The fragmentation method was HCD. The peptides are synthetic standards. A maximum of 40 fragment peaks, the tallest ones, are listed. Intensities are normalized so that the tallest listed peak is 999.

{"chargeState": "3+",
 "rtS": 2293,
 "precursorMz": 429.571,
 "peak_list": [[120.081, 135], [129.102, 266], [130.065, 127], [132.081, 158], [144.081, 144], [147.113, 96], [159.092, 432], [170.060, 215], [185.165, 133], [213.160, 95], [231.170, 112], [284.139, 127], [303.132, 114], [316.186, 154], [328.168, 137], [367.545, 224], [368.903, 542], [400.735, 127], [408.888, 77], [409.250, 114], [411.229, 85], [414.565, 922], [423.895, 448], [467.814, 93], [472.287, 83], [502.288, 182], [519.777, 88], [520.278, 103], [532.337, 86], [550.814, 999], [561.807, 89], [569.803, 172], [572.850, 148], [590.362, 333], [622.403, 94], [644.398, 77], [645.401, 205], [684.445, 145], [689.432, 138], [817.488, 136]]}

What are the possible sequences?
WPWQVSVRTK [99%]

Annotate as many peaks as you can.
147.113 -> y1; 590.362 -> y5; 689.432 -> y6; 817.488 -> y7; 409.250 -> y7^2; 502.288 -> y8^2; 550.814 -> y9^2; 367.545 -> y9^3; 284.139 -> b2; 520.278 -> b8^2; 129.102 -> y1-18; 400.735 -> y7-17^2; 423.895 -> parent-17^3; 159.092 -> immonium W